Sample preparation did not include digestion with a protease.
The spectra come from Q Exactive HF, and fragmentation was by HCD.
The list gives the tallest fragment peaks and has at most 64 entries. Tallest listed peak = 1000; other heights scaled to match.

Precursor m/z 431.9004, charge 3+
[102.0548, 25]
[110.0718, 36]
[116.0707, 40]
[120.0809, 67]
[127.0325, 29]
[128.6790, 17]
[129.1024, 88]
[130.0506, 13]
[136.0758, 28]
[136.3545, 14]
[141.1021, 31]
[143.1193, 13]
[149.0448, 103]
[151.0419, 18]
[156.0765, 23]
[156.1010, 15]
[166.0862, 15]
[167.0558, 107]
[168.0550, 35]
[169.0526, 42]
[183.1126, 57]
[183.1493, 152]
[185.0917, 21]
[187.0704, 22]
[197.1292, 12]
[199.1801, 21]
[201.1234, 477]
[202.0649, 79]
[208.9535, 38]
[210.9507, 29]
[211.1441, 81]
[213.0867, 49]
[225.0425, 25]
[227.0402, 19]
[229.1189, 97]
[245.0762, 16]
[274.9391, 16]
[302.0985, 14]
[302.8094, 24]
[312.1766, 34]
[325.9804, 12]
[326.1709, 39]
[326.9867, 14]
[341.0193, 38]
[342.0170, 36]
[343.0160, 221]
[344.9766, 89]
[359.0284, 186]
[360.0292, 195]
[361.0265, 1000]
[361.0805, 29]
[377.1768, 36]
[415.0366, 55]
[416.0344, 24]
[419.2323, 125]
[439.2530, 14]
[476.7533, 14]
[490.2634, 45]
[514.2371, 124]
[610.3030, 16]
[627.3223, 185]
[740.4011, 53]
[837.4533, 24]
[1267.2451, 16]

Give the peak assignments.
156.08 [y1], 312.18 [y2], 514.24 [y4], 627.32 [y5], 740.40 [y6], 837.45 [y7], 419.23 [y7++], 476.75 [y8++], 229.12 [b2], 610.30 [y5-NH3], 201.12 [a2], 326.17 [int. LDP], 439.25 [int. LLDP], 110.07 [H immonium]

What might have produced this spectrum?
1) DLLDPIISDRH (prob. 99%)

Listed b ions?
b2.

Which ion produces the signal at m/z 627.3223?
m/z 627.3223 is due to y5, that is, the last 5 residues (ISDRH), charge 1+.